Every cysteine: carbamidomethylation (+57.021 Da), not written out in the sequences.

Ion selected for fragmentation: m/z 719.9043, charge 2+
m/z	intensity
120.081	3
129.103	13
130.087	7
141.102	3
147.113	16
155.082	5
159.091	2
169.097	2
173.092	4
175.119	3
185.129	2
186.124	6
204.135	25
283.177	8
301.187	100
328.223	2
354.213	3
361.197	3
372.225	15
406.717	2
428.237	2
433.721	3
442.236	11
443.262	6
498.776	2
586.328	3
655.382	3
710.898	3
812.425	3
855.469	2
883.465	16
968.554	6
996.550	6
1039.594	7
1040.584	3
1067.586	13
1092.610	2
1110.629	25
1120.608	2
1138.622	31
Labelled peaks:
129.103: y1-H2O
130.087: y1-NH3
141.102: internal AP-CO
147.113: y1
155.082: internal PG
169.097: internal AP
185.129: internal IA
186.124: y2-H2O
204.135: y2
283.177: y3-H2O
301.187: y3
354.213: y4-H2O
372.225: y4
406.717: b7 2+
433.721: b8-NH3 2+
442.236: b8 2+
443.262: y5
498.776: b9 2+
655.382: y13 2+
710.898: precursor-H2O 2+
812.425: b7
855.469: a8
883.465: b8
968.554: a9
996.550: b9
1039.594: a10
1040.584: y11
1067.586: b10
1110.629: a11
1120.608: b11-H2O
1138.622: b11
Putative IDs:
1. ELRDIANAIAAPGK: 99%
PTMs: none; Error: +0.0 ppm; Cleavages seen: 9 of 13; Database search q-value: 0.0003; Source protein: Fructose-bisphosphate aldolase (A0A1I8GQU2); Protein positions: 15-28; Measured neutral mass: 1437.794 Da; Residues whose order the peaks leave open: L2-R3, D4-N7

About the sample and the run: Organism(s): Macrostomum lignano. Experimental condition: strain: DV1. Peptides were produced with trypsin as the protease. Note that the data were acquired on Q Exactive with HCD fragmentation.